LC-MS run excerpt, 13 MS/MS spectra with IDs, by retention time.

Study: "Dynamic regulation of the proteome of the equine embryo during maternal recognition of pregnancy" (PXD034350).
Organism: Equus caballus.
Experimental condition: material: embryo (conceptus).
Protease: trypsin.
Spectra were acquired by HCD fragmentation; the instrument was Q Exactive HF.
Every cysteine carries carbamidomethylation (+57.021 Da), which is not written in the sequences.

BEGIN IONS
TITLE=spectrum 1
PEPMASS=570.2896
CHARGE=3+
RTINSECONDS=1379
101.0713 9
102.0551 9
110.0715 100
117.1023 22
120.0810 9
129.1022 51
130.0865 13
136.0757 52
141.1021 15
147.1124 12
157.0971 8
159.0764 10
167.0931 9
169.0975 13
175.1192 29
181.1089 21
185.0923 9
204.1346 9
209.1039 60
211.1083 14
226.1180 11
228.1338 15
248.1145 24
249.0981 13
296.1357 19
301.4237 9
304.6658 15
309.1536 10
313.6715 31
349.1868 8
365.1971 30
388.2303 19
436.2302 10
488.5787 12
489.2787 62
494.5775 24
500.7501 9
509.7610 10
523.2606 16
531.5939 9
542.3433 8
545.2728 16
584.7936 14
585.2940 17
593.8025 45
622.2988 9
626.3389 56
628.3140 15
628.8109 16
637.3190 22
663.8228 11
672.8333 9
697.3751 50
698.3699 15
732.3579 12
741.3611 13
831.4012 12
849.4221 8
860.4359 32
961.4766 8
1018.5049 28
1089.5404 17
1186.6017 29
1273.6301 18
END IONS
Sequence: VQHASPAGTYAHTVNR (confidence 99%)
Modifications: none | Molecular formula: C73H113N25O23
Peak labels: 101.0713 immonium Q | 110.0715 immonium H | 136.0757 immonium Y | 141.1021 internal PA-CO | 157.0971 internal SP-CO | 159.0764 internal AS | 169.0975 internal PA | 175.1192 y1 | 181.1089 internal HA-CO | 185.0923 internal SP | 209.1039 internal HA | 211.1083 b2-NH3 | 226.1180 internal PAG | 228.1338 b2 | 296.1357 internal HAS | 304.6658 y5-H2O++ | 313.6715 y5++ | 349.1868 y6++ | 365.1971 b3 | 388.2303 y3 | 436.2302 b4 | 489.2787 y4 | 494.5775 y14+++ | 500.7501 y9-H2O++ | 509.7610 y9++ | 523.2606 b5 | 545.2728 y10++ | 584.7936 y11-H2O++ | 585.2940 y11-NH3++ | 593.8025 y11++ | 626.3389 y5 | 628.3140 y12-H2O++ | 628.8109 y12-NH3++ | 637.3190 y12++ | 663.8228 y13-H2O++ | 672.8333 y13++ | 697.3751 y6 | 732.3579 y14-H2O++ | 741.3611 y14++ | 831.4012 b9-H2O | 849.4221 b9 | 860.4359 y7 | 961.4766 y8 | 1018.5049 y9 | 1089.5404 y10 | 1186.6017 y11 | 1273.6301 y12

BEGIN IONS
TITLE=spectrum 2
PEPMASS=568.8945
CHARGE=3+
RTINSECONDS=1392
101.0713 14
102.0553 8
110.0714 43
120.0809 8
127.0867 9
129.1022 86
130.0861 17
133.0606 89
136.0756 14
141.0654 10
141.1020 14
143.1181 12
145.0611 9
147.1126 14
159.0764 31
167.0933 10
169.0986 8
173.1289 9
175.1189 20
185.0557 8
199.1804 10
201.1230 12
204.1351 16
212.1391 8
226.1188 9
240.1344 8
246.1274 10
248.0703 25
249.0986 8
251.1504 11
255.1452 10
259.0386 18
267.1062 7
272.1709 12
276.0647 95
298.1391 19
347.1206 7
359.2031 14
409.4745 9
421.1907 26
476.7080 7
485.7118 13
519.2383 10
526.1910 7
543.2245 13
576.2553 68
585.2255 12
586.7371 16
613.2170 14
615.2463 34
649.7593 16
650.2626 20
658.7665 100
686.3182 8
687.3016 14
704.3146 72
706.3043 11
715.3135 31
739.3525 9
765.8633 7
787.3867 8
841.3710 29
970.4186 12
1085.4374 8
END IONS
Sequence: DCISGSDEHQGCSPR (confidence 99%)
Modifications: only the fixed ones | Molecular formula: C64H101N23O28S2 | Species: Equus caballus
Peak labels: 101.0713 immonium Q | 102.0553 immonium E | 110.0714 immonium H | 145.0611 internal SG | 173.1289 internal IS-CO | 175.1189 y1 | 201.1230 internal IS | 248.0703 a2 | 249.0986 internal EH-H2O | 255.1452 y2-NH3 | 267.1062 internal EH | 272.1709 y2 | 276.0647 b2 | 347.1206 internal SGSD | 359.2031 y3 | 421.1907 y7++ | 476.7080 y8-H2O++ | 485.7118 y8++ | 519.2383 y4 | 543.2245 y9++ | 576.2553 y5 | 586.7371 y10++ | 615.2463 y11++ | 649.7593 y12-H2O++ | 650.2626 y12-NH3++ | 658.7665 y12++ | 704.3146 y6 | 706.3043 y13-H2O++ | 715.3135 y13++ | 841.3710 y7 | 970.4186 y8 | 1085.4374 y9

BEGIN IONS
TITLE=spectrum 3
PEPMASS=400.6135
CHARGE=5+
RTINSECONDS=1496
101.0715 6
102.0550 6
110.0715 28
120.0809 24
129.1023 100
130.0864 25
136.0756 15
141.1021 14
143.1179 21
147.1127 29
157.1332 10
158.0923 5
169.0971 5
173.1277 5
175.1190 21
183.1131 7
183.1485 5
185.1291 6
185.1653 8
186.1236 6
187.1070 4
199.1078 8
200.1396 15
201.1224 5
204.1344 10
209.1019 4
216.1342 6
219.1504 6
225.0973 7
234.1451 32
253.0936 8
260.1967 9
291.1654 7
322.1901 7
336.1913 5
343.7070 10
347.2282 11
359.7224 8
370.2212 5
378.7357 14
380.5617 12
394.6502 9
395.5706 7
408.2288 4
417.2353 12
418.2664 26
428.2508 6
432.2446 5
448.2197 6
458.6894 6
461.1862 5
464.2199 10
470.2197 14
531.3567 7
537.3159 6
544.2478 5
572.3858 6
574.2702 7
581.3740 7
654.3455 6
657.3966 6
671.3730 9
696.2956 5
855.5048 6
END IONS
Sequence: AKLDSHQDTGIDHHALLK (confidence 90%)
Modifications: none | Molecular formula: C86H139N27O28
Peak labels: 101.0715 immonium Q | 110.0715 immonium H | 129.1023 y1-H2O | 130.0864 y1-NH3 | 147.1127 y1 | 183.1131 b2-NH3 | 200.1396 b2 | 260.1967 y2 | 322.1901 internal HAL | 359.7224 y6++ | 408.2288 y7-H2O++ | 417.2353 y7++ | 428.2508 b4 | 448.2197 b8++ | 461.1862 internal DHHA | 581.3740 y5

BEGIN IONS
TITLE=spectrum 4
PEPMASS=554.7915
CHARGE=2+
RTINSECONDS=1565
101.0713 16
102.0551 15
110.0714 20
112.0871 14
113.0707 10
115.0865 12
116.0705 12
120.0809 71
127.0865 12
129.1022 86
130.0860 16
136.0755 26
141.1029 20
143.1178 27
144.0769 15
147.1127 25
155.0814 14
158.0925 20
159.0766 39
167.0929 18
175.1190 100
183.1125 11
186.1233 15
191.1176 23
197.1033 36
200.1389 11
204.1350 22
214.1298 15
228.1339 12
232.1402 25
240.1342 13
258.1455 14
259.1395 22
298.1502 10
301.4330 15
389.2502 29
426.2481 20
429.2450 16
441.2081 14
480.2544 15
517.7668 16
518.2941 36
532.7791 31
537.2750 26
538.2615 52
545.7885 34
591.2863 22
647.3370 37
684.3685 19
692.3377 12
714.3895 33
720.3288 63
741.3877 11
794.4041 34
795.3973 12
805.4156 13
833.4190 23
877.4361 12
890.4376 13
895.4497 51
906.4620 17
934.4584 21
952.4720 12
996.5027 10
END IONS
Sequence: GRTFEEITR (confidence 99%)
Modifications: none | Molecular formula: C47H77N15O16
Peak labels: 102.0551 immonium E | 112.0871 immonium R-NH3 | 120.0809 immonium F | 158.0925 y1-NH3 | 175.1190 y1 | 197.1033 b2-NH3 | 214.1298 b2 | 259.1395 y2-NH3 | 298.1502 b3-NH3 | 389.2502 y3 | 517.7668 y8-NH3++ | 518.2941 y4 | 545.7885 p-H2O++ | 591.2863 b5 | 647.3370 y5 | 692.3377 a6 | 720.3288 b6 | 794.4041 y6 | 805.4156 a7 | 833.4190 b7 | 877.4361 y7-H2O | 895.4497 y7 | 906.4620 a8 | 934.4584 b8

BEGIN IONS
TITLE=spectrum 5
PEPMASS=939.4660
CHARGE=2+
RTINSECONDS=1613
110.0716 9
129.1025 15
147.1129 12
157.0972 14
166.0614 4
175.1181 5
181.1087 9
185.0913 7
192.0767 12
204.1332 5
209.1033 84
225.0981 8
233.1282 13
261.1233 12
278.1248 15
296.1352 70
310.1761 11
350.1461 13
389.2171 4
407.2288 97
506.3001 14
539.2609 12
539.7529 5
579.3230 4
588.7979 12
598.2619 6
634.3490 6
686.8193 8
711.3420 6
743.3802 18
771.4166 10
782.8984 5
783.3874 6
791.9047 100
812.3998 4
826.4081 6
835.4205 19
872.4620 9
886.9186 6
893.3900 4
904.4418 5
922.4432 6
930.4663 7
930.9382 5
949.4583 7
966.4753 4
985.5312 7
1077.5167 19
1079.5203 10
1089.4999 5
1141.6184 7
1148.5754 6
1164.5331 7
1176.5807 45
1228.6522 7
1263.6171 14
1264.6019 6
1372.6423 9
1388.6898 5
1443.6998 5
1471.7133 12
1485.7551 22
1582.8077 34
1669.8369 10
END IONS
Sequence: AHSPPCSGVLTHQVPYK (confidence 99%)
Modifications: only the fixed ones | Molecular formula: C83H128N24O24S | Species: Equus caballus
Peak labels: 110.0716 immonium H | 129.1025 y1-H2O | 147.1129 y1 | 157.0972 internal GV | 181.1087 a2 | 185.0913 internal SP | 209.1033 b2 | 225.0981 internal HS | 233.1282 internal PY-CO | 261.1233 internal PY | 278.1248 b3-H2O | 296.1352 b3 | 310.1761 y2 | 389.2171 y3-H2O | 407.2288 y3 | 506.3001 y4 | 598.2619 internal PPCSGV | 634.3490 y5 | 686.8193 b13++ | 743.3802 y13++ | 771.4166 y6 | 782.8984 y14-H2O++ | 783.3874 y14-NH3++ | 791.9047 y14++ | 826.4081 y15-H2O++ | 835.4205 y15++ | 872.4620 y7 | 893.3900 b9 | 930.4663 p-H2O++ | 1372.6423 b13 | 1388.6898 y12 | 1471.7133 b14 | 1485.7551 y13 | 1582.8077 y14 | 1669.8369 y15

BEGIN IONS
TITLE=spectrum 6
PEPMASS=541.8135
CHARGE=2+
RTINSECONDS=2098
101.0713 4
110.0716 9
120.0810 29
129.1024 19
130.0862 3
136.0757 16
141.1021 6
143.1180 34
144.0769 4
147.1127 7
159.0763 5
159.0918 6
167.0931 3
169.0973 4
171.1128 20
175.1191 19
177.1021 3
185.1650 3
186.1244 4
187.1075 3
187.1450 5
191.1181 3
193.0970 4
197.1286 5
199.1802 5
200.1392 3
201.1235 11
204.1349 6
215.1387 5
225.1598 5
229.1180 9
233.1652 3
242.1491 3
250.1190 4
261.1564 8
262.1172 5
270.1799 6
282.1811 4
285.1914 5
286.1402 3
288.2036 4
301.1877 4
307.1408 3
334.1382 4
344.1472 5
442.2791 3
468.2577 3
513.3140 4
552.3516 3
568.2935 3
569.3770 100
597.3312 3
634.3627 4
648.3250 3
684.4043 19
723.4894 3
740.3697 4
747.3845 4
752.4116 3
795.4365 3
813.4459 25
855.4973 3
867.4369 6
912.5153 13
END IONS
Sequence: GLVEDPALLR (confidence 99%)
Modifications: none | Molecular formula: C48H83N13O15 | Species: Equus caballus
Peak labels: 141.1021 internal PA-CO | 143.1180 a2 | 169.0973 internal PA | 171.1128 b2 | 175.1191 y1 | 201.1235 internal VE-CO | 229.1180 internal VE | 270.1799 b3 | 282.1811 internal PAL | 285.1914 y5++ | 288.2036 y2 | 344.1472 internal VED | 552.3516 y5-NH3 | 569.3770 y5 | 684.4043 y6 | 813.4459 y7 | 912.5153 y8

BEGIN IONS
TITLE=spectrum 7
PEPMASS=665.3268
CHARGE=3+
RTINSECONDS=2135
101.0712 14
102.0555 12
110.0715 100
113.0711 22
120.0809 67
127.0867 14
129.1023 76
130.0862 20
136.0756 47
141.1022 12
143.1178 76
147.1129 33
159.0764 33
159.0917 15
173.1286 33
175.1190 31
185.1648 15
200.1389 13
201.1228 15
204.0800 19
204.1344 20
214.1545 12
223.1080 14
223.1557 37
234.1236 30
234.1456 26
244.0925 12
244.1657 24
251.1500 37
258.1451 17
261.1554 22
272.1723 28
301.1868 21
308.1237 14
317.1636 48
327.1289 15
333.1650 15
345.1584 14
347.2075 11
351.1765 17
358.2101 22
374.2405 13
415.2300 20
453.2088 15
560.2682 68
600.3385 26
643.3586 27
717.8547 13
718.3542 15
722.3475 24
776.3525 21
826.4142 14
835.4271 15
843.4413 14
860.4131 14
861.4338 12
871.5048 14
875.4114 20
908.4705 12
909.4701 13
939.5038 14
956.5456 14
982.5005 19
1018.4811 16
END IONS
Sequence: HLNEIDLFHSIDPNDSK (confidence 99%)
Modifications: none | Molecular formula: C87H132N24O30
Peak labels: 102.0555 immonium E | 110.0715 immonium H | 120.0809 immonium F | 129.1023 y1-H2O | 130.0862 y1-NH3 | 147.1129 y1 | 223.1080 y4-H2O++ | 223.1557 a2 | 234.1456 y2 | 251.1500 b2 | 327.1289 internal DPN | 453.2088 internal HSID | 560.2682 y5 | 717.8547 b12++ | 718.3542 b12++ isotope | 722.3475 b6 | 835.4271 b7 | 875.4114 y8 | 982.5005 b8

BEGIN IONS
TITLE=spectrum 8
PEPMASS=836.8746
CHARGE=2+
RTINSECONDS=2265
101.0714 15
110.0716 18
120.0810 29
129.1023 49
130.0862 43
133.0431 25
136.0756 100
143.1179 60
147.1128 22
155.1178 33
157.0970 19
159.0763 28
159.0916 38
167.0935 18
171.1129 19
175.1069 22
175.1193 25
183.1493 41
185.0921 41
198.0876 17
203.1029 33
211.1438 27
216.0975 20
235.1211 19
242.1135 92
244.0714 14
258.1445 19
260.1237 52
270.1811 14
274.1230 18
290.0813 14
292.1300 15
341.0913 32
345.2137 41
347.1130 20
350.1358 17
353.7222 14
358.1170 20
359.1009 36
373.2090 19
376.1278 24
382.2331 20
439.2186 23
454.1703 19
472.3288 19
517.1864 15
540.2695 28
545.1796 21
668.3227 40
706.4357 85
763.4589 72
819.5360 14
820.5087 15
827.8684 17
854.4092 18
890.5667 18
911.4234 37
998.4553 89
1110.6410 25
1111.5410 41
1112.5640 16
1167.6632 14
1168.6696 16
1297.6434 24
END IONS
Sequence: QSCWISGWGATYEK (confidence 99%)
Modifications: only the fixed ones | Molecular formula: C75H105N19O23S | Species: Equus caballus
Peak labels: 101.0714 a1 | 129.1023 y1-H2O | 130.0862 y1-NH3 | 133.0431 immonium C(cam) | 136.0756 immonium Y | 147.1128 y1 | 159.0916 immonium W | 198.0876 b2-H2O | 216.0975 b2 | 258.1445 y2-H2O | 358.1170 b3-H2O | 359.1009 b3-NH3 | 376.1278 b3 | 439.2186 y3 | 540.2695 y4 | 545.1796 b4-NH3 | 668.3227 y6 | 827.8684 p-H2O++ | 854.4092 y7 | 911.4234 y8 | 998.4553 y9 | 1111.5410 y10

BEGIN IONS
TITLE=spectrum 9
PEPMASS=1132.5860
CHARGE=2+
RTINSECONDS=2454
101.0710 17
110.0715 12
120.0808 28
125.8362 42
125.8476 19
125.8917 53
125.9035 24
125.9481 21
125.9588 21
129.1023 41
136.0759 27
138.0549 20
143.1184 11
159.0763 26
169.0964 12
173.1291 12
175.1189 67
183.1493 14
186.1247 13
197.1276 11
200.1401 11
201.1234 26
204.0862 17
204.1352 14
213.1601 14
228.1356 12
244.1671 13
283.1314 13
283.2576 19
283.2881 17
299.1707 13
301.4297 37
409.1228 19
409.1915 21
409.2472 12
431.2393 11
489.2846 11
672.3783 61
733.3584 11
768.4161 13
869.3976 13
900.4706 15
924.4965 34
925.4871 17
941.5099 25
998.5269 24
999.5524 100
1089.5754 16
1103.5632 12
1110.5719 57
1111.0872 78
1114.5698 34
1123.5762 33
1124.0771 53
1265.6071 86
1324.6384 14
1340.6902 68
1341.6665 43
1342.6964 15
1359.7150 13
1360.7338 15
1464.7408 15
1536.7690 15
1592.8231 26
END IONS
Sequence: TVYTFVGRPEDVVEGALNAAR (confidence 90%)
Modifications: none | Molecular formula: C100H158N28O32 | Species: Equus caballus
Peak labels: 120.0808 immonium F | 136.0759 immonium Y | 173.1291 a2 | 175.1189 y1 | 200.1401 internal LN-CO | 201.1234 b2 | 228.1356 internal LN | 299.1707 internal ALN | 431.2393 y4 | 672.3783 y7 | 900.4706 y17++ | 924.4965 b8 | 999.5524 y10 | 1114.5698 y11 | 1123.5762 p-H2O++ | 1124.0771 p-NH3++ | 1265.6071 b11 | 1340.6902 y13 | 1536.7690 y15-NH3 | 1592.8231 b14

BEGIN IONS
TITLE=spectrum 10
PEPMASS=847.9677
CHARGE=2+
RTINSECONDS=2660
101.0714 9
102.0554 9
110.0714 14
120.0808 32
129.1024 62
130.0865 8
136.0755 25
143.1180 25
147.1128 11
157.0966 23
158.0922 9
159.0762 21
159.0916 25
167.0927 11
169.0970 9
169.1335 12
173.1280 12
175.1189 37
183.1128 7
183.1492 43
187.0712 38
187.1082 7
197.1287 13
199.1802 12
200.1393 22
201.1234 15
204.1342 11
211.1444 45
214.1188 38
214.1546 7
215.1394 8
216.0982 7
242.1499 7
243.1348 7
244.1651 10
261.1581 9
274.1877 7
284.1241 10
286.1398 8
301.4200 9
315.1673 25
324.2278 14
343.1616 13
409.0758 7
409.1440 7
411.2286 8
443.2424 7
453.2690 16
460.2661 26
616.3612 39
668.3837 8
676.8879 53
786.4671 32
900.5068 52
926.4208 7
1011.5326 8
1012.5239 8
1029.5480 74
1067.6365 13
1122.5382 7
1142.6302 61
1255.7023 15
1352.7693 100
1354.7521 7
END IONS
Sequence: GVGEPLLENGLGVWVR (confidence 99%)
Modifications: none | Molecular formula: C77H123N21O22 | Species: Equus caballus
Peak labels: 102.0554 immonium E | 129.1024 a2 | 157.0966 b2 | 158.0922 y1-NH3 | 159.0762 internal GE-CO | 159.0916 immonium W | 175.1189 y1 | 183.1492 internal PL-CO | 187.0712 internal GE | 211.1444 internal PL | 214.1188 b3 | 215.1394 internal LE-CO | 243.1348 internal LE | 274.1877 y2 | 284.1241 internal GEP | 286.1398 internal VGE | 315.1673 a4 | 324.2278 internal PLL | 343.1616 b4 | 443.2424 y3-NH3 | 453.2690 internal EPLL | 460.2661 y3 | 616.3612 y5 | 676.8879 y12++ | 786.4671 y7 | 900.5068 y8 | 1011.5326 y9-H2O | 1012.5239 y9-NH3 | 1029.5480 y9 | 1142.6302 y10 | 1352.7693 y12

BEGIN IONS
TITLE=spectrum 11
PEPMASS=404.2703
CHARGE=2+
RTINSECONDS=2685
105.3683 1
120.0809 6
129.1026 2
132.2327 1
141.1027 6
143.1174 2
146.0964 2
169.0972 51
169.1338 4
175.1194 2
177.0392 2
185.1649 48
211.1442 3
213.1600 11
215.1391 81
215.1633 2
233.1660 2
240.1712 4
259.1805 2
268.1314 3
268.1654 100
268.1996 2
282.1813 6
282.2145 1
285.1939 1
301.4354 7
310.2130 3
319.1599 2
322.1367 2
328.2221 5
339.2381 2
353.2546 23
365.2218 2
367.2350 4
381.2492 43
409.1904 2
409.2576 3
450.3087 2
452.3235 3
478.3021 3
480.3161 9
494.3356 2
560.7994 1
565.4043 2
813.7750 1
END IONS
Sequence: VLPAVLPV (confidence 90%)
Modifications: none | Molecular formula: C40H70N8O9 | Species: Equus caballus
Peak labels: 141.1027 internal PA-CO | 169.0972 internal PA | 185.1649 a2 | 211.1442 internal LP | 213.1600 b2 | 215.1391 y2 | 268.1654 internal PAV | 282.1813 internal LPA | 282.2145 a3 | 310.2130 b3 | 328.2221 y3 | 353.2546 a4 | 381.2492 b4 | 452.3235 a5 | 478.3021 internal PAVLP | 480.3161 b5

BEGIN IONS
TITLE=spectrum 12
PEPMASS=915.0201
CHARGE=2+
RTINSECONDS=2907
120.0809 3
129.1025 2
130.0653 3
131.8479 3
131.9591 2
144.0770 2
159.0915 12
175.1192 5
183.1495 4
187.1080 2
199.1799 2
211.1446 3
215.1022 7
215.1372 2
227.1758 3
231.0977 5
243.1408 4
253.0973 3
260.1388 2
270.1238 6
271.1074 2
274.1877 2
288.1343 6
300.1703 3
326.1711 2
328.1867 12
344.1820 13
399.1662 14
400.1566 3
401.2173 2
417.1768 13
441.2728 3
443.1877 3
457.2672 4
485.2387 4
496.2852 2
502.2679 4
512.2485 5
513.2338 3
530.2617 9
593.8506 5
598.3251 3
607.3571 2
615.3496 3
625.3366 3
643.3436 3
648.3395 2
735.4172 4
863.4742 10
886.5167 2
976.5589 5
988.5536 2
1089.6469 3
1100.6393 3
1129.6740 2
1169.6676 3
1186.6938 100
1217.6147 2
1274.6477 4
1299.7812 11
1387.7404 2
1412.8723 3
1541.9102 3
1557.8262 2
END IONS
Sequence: WTELLPLIQQYAVVR (confidence 99%)
Modifications: none | Molecular formula: C87H137N21O22 | Species: Equus caballus
Peak labels: 159.0915 immonium W | 175.1192 y1 | 183.1495 internal LP-CO | 199.1799 internal LL-CO | 211.1446 internal LP | 227.1758 internal LL | 231.0977 internal TE | 260.1388 a2 | 270.1238 b2-H2O | 274.1877 y2 | 288.1343 b2 | 326.1711 internal TEL-H2O | 344.1820 internal TEL | 399.1662 b3-H2O | 417.1768 b3 | 457.2672 internal TELL | 502.2679 a4 | 512.2485 b4-H2O | 530.2617 b4 | 593.8506 y10++ | 607.3571 y5 | 615.3496 a5 | 625.3366 b5-H2O | 643.3436 b5 | 735.4172 y6 | 863.4742 y7 | 976.5589 y8 | 1089.6469 y9 | 1169.6676 y10-NH3 | 1186.6938 y10 | 1299.7812 y11 | 1412.8723 y12 | 1541.9102 y13
Probable second peptide in the scan: DVLILGGGDGGILCEIVK [z=2] - 215.1022 b2 | 328.1867 b3 | 441.2728 b4 | 648.3395 y5 | 988.5536 y9 | 1217.6147 y12 | 1274.6477 y13

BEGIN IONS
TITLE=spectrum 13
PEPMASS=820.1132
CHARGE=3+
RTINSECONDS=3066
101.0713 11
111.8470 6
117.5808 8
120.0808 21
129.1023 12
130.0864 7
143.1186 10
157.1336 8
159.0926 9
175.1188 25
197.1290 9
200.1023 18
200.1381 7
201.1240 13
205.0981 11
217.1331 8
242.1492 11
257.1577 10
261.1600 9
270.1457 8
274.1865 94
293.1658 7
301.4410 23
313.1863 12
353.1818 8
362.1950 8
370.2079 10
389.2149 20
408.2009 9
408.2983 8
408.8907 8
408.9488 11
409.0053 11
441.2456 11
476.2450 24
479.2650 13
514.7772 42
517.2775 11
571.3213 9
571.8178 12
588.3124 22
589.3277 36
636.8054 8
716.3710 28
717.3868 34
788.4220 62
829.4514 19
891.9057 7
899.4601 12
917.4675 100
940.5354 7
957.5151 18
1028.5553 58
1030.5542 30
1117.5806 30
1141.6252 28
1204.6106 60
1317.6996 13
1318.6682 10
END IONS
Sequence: FGAQLAQIQALISSIEAQLSDVR (confidence 99%)
Modifications: none | Molecular formula: C108H180N30O35 | Species: Equus caballus
Peak labels: 101.0713 immonium Q | 120.0808 immonium F | 175.1188 y1 | 200.1023 internal AQ | 201.1240 internal IS | 205.0981 b2 | 242.1492 internal QL | 257.1577 y2-NH3 | 274.1865 y2 | 313.1863 internal AQL | 370.2079 internal QIQ | 389.2149 y3 | 441.2456 internal QLAQ | 476.2450 y4 | 517.2775 b5 | 571.3213 y5-H2O | 588.3124 b6 | 589.3277 y5 | 716.3710 b7 | 717.3868 y6 | 788.4220 y7 | 829.4514 b8 | 899.4601 y8-H2O | 917.4675 y8 | 957.5151 b9 | 1028.5553 b10 | 1030.5542 y9 | 1117.5806 y10 | 1141.6252 b11 | 1204.6106 y11 | 1317.6996 y12